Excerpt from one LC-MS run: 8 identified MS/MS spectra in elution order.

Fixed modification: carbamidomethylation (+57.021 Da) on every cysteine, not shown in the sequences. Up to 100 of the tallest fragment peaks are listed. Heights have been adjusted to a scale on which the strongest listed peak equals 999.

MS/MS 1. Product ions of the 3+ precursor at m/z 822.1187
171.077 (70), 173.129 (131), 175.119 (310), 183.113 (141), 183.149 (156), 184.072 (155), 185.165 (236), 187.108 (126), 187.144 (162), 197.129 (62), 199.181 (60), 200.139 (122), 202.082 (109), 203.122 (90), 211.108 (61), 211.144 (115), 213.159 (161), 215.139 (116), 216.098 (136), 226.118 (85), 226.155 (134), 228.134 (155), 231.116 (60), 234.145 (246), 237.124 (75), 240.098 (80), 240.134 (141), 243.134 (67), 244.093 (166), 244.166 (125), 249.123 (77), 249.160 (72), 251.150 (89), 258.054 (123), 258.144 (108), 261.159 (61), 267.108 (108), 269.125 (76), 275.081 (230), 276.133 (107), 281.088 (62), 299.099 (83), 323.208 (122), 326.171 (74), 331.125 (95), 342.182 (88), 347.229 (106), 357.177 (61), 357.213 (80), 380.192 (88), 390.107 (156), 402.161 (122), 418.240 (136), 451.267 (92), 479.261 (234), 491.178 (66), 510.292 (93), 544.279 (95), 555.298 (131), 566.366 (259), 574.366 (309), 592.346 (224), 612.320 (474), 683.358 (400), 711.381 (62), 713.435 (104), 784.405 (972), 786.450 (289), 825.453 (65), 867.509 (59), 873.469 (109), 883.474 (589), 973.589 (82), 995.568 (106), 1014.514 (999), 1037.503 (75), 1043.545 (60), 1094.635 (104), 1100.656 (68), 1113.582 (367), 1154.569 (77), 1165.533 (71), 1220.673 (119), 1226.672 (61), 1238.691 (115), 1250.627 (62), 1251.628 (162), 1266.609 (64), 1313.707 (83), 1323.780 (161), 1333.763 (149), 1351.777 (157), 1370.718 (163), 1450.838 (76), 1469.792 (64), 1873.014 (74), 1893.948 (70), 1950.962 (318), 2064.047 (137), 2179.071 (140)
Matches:
* VLEHLKFQVGSLVMVTAGHSVGR: 0.99
Mass error: -3.1 ppm | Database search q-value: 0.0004
Matched peaks: 175.119 = y1; 185.165 = a2; 187.108 = internal SV; 200.139 = internal QV-CO; 203.122 = internal VM-CO; 213.159 = b2; 215.139 = internal LE-CO; 228.134 = internal QV; 231.116 = internal VM; 240.134 = b4++; 243.134 = internal LE; 251.150 = internal HL; 258.144 = internal GSL; 267.108 = internal EH; 276.133 = internal FQ; 342.182 = y7++; 357.213 = internal VGSL; 380.192 = internal LEH; 418.240 = y4; 451.267 = a4; 479.261 = b4; 555.298 = y5; 592.346 = b5; 612.320 = y6; 683.358 = y7; 784.405 = y8; 867.509 = b7; 883.474 = y9; 995.568 = b8; 1014.514 = y10; 1094.635 = b9; 1113.582 = y11; 1220.673 = b11-H2O; 1226.672 = y12; 1238.691 = b11; 1313.707 = y13; 1323.780 = a12; 1333.763 = b12-H2O; 1351.777 = b12; 1370.718 = y14; 1450.838 = b13; 1469.792 = y15; 1873.014 = y18

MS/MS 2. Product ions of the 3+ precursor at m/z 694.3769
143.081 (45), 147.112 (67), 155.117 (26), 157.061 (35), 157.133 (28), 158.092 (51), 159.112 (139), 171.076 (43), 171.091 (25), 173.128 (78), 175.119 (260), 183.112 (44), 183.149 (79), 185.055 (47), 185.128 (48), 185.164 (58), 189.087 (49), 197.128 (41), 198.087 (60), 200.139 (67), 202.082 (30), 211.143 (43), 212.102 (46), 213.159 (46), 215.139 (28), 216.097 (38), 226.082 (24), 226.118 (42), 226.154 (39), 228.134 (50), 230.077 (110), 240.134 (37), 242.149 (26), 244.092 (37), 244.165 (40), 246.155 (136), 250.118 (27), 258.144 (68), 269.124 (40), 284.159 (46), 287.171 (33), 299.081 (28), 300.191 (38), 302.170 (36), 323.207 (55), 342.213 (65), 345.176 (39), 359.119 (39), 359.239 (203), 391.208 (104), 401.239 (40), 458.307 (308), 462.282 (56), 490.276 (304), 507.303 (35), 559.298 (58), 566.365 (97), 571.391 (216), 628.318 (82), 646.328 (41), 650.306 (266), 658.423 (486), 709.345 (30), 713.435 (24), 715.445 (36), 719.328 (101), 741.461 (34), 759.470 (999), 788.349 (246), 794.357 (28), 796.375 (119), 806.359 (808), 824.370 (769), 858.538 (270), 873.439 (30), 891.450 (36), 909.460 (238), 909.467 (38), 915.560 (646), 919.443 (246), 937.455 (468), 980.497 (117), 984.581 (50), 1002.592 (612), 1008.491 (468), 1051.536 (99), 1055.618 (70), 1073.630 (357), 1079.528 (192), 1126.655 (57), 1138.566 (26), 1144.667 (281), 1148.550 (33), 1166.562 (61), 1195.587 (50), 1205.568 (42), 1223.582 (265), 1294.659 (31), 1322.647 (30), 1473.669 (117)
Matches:
* RYAVCSSIAASGVTSLVLAR: 0.99
Mass error: -0.5 ppm | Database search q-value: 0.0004
Matched peaks: 143.081 = internal AA; 157.133 = internal IA-CO; 158.092 = y1-NH3; 171.076 = internal TS-H2O; 175.119 = y1; 185.128 = internal IA; 185.164 = internal LV-CO; 189.087 = internal TS; 198.087 = internal ASG-H2O; 213.159 = internal LV; 216.097 = internal ASG; 240.134 = internal GVT-H2O; 246.155 = y2; 258.144 = internal GVT; 284.159 = internal TSL-H2O; 300.191 = internal SLV; 302.170 = internal TSL; 342.213 = y3-NH3; 345.176 = internal SGVT; 359.239 = y3; 391.208 = b3; 401.239 = internal VTSL; 458.307 = y4; 462.282 = a4; 490.276 = b4; 571.391 = y5; 650.306 = b5; 658.423 = y6; 719.328 = b6-H2O; 741.461 = y7-H2O; 759.470 = y7; 796.375 = a7; 806.359 = b7-H2O; 824.370 = b7; 858.538 = y8; 909.460 = a8; 915.560 = y9; 919.443 = b8-H2O; 937.455 = b8; 980.497 = a9; 984.581 = y10-H2O; 1002.592 = y10; 1008.491 = b9; 1051.536 = a10; 1055.618 = y11-H2O; 1073.630 = y11; 1079.528 = b10; 1126.655 = y12-H2O; 1138.566 = a11; 1144.667 = y12; 1148.550 = b11-H2O; 1166.562 = b11; 1195.587 = a12; 1205.568 = b12-H2O; 1223.582 = b12; 1294.659 = a13; 1322.647 = b13

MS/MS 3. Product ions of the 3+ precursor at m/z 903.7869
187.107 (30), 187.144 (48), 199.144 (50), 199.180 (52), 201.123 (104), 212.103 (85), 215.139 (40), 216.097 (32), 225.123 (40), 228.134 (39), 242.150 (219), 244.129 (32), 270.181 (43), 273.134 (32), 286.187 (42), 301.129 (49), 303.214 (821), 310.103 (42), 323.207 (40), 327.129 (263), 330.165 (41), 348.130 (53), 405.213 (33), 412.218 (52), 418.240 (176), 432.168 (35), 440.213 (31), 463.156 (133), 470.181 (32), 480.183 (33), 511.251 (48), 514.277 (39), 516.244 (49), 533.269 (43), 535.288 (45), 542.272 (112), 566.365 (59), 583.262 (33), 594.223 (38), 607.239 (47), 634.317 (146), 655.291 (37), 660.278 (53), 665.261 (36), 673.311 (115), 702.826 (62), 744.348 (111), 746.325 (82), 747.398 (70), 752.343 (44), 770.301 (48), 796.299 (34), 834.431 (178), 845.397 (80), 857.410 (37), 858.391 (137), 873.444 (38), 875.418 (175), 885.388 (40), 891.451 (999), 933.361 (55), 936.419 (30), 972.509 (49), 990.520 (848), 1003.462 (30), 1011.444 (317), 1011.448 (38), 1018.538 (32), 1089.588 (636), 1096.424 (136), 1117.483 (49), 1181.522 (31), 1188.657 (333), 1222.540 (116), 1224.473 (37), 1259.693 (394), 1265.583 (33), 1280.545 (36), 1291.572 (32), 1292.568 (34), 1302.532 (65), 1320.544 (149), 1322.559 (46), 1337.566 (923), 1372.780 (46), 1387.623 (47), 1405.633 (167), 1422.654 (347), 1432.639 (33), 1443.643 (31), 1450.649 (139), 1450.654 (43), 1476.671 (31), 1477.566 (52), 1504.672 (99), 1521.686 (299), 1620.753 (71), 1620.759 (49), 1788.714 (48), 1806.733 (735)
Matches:
* LQYHMANH(+15.99)PNDIAVVVGSITDDKR: 0.95
Mass error: +1.8 ppm
Matched peaks: 187.144 = internal IT-CO; 199.144 = internal VV; 201.123 = internal SI; 212.103 = internal PN; 215.139 = internal IT; 225.123 = b2-NH3; 242.150 = b2; 244.129 = internal DK; 270.181 = internal AVV; 273.134 = internal YH-CO; 286.187 = y2-NH3; 301.129 = internal YH; 303.214 = y2; 327.129 = internal PND; 330.165 = internal ITD; 405.213 = b3; 418.240 = y3; 432.168 = internal YHM; 440.213 = internal PNDI; 470.181 = internal MANH(+15.99); 480.183 = internal H(+15.99)PND; 511.251 = internal PNDIA; 514.277 = a4; 516.244 = y4-NH3; 533.269 = y4; 542.272 = b4; 634.317 = y5; 660.278 = b11-H2O++; 673.311 = b5; 744.348 = b6; 747.398 = y6; 752.343 = b13-H2O++; 834.431 = y7; 858.391 = b7; 873.444 = y8-H2O; 891.451 = y8; 972.509 = y9-H2O; 990.520 = y9; 1011.448 = b8; 1089.588 = y10; 1188.657 = y11; 1222.540 = b10; 1259.693 = y12; 1320.544 = b11-NH3; 1337.566 = b11; 1372.780 = y13; 1422.654 = a12; 1432.639 = b12-H2O; 1450.654 = b12; 1504.672 = b13-NH3; 1521.686 = b13; 1620.759 = b14

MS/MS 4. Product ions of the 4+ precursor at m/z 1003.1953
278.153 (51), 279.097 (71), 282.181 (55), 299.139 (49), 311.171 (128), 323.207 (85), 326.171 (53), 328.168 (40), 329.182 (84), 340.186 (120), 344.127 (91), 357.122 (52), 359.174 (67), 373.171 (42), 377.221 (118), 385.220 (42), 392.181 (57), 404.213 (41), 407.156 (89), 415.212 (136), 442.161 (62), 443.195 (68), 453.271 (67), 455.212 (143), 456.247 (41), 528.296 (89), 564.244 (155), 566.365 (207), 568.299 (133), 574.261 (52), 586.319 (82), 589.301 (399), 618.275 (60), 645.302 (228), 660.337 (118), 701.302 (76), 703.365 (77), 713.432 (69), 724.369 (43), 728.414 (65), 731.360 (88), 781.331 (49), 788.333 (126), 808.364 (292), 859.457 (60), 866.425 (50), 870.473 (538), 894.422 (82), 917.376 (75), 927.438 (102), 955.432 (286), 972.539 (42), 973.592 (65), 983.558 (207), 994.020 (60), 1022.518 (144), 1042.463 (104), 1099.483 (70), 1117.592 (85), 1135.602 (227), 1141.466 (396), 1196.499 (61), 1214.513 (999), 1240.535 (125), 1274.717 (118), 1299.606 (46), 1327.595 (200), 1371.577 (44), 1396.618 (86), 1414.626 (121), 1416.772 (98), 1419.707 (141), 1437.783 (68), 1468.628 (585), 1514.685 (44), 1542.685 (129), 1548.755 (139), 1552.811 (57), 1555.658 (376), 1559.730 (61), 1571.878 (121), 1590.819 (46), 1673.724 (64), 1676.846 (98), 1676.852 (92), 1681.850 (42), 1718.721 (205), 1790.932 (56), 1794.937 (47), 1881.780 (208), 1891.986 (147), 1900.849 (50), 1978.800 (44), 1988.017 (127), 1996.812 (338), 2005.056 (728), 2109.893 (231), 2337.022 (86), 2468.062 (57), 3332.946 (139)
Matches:
* IRDMEYFSGDISQMNLLDYYSPMVHSESHCQEK: 0.99
Mass error: +2.3 ppm | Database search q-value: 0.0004
Matched peaks: 279.097 = internal DY; 311.171 = internal ISQ-H2O; 328.168 = internal PMV; 329.182 = internal ISQ; 359.174 = internal MNL; 373.171 = internal SGDI; 385.220 = b3; 392.181 = internal LDY; 404.213 = y3; 407.156 = internal FSGD; 442.161 = internal DYY; 456.247 = internal NLLD; 564.244 = y4; 645.302 = b5; 701.302 = y5; 788.333 = y6; 808.364 = b6; 917.376 = y7; 927.438 = a7; 955.432 = b7; 1042.463 = b8; 1099.483 = b9; 1141.466 = y9; 1196.499 = b10-H2O; 1214.513 = b10; 1240.535 = y10; 1299.606 = a11; 1327.595 = b11; 1371.577 = y11; 1396.618 = b12-H2O; 1414.626 = b12; 1468.628 = y12; 1514.685 = a13; 1542.685 = b13; 1555.658 = y13; 1673.724 = b14; 1718.721 = y14; 1881.780 = y15; 1900.849 = b16; 1978.800 = y16-H2O; 1996.812 = y16; 2109.893 = y17; 2337.022 = y19; 2468.062 = y20
Probably co-isolated: LPLEDYYKLPLAPDMVK/2 at m/z 1003.04, with 377.221 = y3; 453.271 = b4; 568.299 = b5; 589.301 = y5; 660.337 = y6; 731.360 = b6; 870.473 = y8; 894.422 = b7; 983.558 = y9; 1022.518 = b8; 1135.602 = b9; 1274.717 = y11; 1416.772 = b12; 1437.783 = y12; 1552.811 = y13; 1681.850 = y14; 1794.937 = y15; 1891.986 = y16

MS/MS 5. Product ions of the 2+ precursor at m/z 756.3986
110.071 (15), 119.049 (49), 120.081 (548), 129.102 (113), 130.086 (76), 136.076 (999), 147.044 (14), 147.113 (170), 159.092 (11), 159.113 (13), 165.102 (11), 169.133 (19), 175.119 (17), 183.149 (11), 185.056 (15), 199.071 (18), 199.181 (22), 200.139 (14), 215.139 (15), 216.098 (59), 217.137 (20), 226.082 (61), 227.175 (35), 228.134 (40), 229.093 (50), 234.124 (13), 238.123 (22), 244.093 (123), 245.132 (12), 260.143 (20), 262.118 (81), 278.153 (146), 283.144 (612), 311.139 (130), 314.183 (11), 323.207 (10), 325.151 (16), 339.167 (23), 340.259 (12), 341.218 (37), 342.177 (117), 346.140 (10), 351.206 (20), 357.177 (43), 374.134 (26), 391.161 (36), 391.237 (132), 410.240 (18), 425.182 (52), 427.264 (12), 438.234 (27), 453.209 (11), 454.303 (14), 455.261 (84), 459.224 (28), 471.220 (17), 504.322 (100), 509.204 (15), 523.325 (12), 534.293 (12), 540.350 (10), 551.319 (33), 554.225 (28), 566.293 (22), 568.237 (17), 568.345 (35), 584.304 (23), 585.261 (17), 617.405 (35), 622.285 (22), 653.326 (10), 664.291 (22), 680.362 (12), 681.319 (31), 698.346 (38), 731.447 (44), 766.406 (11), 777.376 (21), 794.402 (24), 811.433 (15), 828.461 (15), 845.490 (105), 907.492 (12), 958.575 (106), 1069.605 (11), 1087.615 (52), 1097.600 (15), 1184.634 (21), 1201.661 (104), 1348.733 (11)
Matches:
* YFNELNNLLLMK: 0.99
Mass error: -1.8 ppm | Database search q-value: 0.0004
Matched peaks: 120.081 = F immonium; 129.102 = y1-H2O; 130.086 = y1-NH3; 136.076 = Y immonium; 147.113 = y1; 199.181 = internal LL-CO; 200.139 = internal LN-CO; 216.098 = internal NE-CO; 217.137 = internal LM-CO; 226.082 = internal NE-H2O; 227.175 = internal LL; 228.134 = internal LN; 229.093 = internal NN; 234.124 = internal FN-CO; 244.093 = internal NE; 245.132 = internal LM; 260.143 = y2-H2O; 262.118 = internal FN; 278.153 = y2; 283.144 = a2; 311.139 = b2; 339.167 = internal NEL-H2O; 340.259 = internal LLL; 341.218 = internal NLL; 342.177 = internal LNN; 357.177 = internal NEL; 391.161 = internal FNE; 391.237 = y3; 425.182 = b3; 454.303 = internal NLLL; 455.261 = internal LNNL; 471.220 = internal NELN; 504.322 = y4; 554.225 = b4; 617.405 = y5; 731.447 = y6; 828.461 = y7-NH3; 845.490 = y7; 958.575 = y8; 1069.605 = y9-H2O; 1087.615 = y9; 1184.634 = y10-NH3; 1201.661 = y10; 1348.733 = y11

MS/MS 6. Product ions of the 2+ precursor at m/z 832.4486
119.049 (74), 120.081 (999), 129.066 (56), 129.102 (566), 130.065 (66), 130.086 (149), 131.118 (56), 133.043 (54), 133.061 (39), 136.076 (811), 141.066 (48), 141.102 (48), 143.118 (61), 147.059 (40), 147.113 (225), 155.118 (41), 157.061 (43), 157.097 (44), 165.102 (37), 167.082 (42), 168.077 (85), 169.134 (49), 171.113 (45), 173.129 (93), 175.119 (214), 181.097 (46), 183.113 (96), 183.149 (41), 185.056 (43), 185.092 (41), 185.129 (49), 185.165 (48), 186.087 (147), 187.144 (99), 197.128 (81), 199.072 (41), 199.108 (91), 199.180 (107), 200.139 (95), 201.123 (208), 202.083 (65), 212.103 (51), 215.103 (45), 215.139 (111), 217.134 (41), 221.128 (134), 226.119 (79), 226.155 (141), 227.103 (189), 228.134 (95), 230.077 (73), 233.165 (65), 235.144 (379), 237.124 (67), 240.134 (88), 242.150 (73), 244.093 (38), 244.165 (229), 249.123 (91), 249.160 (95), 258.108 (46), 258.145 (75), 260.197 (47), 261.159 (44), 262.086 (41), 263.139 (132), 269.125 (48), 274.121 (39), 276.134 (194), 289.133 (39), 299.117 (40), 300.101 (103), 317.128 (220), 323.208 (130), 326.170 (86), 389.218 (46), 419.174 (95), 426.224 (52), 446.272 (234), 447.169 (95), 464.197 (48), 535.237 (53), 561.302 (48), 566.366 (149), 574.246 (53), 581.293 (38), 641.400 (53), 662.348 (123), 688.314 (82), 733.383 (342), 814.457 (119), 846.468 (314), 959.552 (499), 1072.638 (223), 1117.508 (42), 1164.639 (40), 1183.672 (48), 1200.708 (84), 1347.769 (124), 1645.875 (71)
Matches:
* QGMFQILIATDIASR: 0.99
Mass error: +3.8 ppm | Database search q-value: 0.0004
Matched peaks: 120.081 = F immonium; 168.077 = b2-H2O; 175.119 = y1; 186.087 = b2; 289.133 = a3; 299.117 = b3-H2O; 300.101 = b3-NH3; 317.128 = b3; 389.218 = internal FQI; 446.272 = y4; 447.169 = b4-NH3; 464.197 = b4; 561.302 = y5; 574.246 = b5-H2O; 662.348 = y6; 688.314 = b6-NH3; 733.383 = y7; 846.468 = y8; 959.552 = y9; 1072.638 = y10; 1183.672 = y11-NH3; 1347.769 = y12

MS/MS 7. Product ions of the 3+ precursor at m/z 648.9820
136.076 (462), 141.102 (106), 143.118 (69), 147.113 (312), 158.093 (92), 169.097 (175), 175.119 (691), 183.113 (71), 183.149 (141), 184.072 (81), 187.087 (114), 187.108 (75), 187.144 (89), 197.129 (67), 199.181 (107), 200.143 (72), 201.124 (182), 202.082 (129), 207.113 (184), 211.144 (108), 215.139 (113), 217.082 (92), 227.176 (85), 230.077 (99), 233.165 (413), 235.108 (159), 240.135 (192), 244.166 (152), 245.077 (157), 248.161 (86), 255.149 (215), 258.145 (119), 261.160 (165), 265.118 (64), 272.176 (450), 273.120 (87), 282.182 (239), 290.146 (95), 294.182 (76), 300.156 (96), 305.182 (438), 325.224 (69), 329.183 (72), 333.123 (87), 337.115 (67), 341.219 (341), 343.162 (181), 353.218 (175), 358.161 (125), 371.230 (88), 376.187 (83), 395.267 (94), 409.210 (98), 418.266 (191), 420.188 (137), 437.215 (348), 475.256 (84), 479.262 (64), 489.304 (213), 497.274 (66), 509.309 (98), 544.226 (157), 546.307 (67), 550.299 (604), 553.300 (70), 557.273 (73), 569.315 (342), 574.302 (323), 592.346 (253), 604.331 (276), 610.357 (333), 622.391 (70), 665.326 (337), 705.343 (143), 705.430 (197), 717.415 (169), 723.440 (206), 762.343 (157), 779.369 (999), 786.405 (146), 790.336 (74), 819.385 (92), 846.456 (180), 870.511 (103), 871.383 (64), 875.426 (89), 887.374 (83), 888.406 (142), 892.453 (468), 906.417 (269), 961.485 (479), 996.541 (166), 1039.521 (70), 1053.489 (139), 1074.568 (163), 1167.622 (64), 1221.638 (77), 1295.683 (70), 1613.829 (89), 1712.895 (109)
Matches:
* KSMNIMNSFINDIFDR: 0.99
Mass error: +0.4 ppm | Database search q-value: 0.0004
Matched peaks: 158.093 = y1-NH3; 175.119 = y1; 273.120 = y2-NH3; 290.146 = y2; 333.123 = internal SMN; 343.162 = internal IND; 376.187 = internal DIF; 420.188 = y3-NH3; 437.215 = y3; 546.307 = a5; 550.299 = y4; 557.273 = b5-NH3; 574.302 = b5; 665.326 = y5; 705.343 = b6; 762.343 = y6-NH3; 779.369 = y6; 819.385 = b7; 875.426 = y7-NH3; 888.406 = b8-H2O; 892.453 = y7; 906.417 = b8; 1039.521 = y8; 1053.489 = b9

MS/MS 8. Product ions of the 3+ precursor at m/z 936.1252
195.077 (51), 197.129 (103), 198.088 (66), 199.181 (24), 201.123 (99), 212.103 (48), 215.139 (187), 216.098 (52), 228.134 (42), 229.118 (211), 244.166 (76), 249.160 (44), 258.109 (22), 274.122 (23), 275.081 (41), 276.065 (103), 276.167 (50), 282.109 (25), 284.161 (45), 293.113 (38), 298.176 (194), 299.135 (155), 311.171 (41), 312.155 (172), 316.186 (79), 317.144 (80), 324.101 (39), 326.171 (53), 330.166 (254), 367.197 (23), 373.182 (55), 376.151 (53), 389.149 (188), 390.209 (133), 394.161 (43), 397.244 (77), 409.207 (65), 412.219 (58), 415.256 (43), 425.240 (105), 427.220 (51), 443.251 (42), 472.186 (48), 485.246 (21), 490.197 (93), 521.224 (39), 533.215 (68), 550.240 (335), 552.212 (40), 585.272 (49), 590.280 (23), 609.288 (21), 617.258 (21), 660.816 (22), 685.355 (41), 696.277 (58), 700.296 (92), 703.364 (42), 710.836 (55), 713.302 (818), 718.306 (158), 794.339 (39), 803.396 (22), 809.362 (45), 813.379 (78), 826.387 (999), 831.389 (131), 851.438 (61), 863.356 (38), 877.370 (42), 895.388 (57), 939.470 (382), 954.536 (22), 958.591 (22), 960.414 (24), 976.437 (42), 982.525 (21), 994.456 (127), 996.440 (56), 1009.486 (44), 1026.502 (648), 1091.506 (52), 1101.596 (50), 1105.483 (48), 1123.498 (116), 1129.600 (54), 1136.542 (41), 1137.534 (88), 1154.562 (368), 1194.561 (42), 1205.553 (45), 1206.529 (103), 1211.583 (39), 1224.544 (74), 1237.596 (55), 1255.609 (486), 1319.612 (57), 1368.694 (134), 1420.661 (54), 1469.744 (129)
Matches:
* LDTLCDLYETLTITQSIIYCNTR: 0.99
Mass error: -1.0 ppm | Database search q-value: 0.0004
Matched peaks: 197.129 = internal TL-H2O; 198.088 = internal QS-H2O; 201.123 = a2; 215.139 = internal TL; 216.098 = internal QS; 229.118 = b2; 274.122 = internal LC; 275.081 = internal CN; 276.065 = internal CD; 276.167 = y2; 293.113 = internal YE; 298.176 = internal TLT-H2O; 299.135 = internal TQS-H2O; 312.155 = b3-H2O; 316.186 = internal TLT; 317.144 = internal TQS; 324.101 = internal YC; 330.166 = b3; 373.182 = y3-NH3; 376.151 = internal YET-H2O; 389.149 = internal LCD; 390.209 = y3; 394.161 = internal YET; 415.256 = a4; 425.240 = b4-H2O; 443.251 = b4; 490.197 = internal DTLC; 521.224 = internal DLYE; 533.215 = y4-NH3; 550.240 = y4; 552.212 = internal CDLY; 585.272 = b5-H2O; 696.277 = y5-NH3; 700.296 = b6-H2O; 713.302 = y5; 718.306 = b6; 803.396 = a7; 809.362 = y6-NH3; 813.379 = b7-H2O; 826.387 = y6; 831.389 = b7; 939.470 = y7; 976.437 = b8-H2O; 994.456 = b8; 1026.502 = y8; 1105.483 = b9-H2O; 1123.498 = b9; 1136.542 = y9-H2O; 1137.534 = y9-NH3; 1154.562 = y9; 1206.529 = b10-H2O; 1224.544 = b10; 1237.596 = y10-H2O; 1255.609 = y10; 1319.612 = b11-H2O; 1368.694 = y11; 1420.661 = b12-H2O; 1469.744 = y12

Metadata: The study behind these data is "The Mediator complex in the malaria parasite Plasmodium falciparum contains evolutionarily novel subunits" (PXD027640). Derived from Plasmodium falciparum 3D7. The study asks whether Plasmodium falciparum has a Mediator complex. It identifies interaction partners of the conserved Mediator subunit PfMed31 by co-immunoprecipitation of HA-tagged PfMed31 from parasites, followed by mass spectrometry. Only one pull-down run is deposited. Co-immunoprecipitation of HA-tagged PfMed31 from P. falciparum 3D7 parasites; bound proteins analysed by LC-MS/MS on a Q Exactive. Recorded for this sample: strain: 3D7; genotype: PfMed31 HA-tagged; treatment: bait: PfMed31-HA. Proteins were cut into peptides with trypsin. Analysis was carried out on Q Exactive.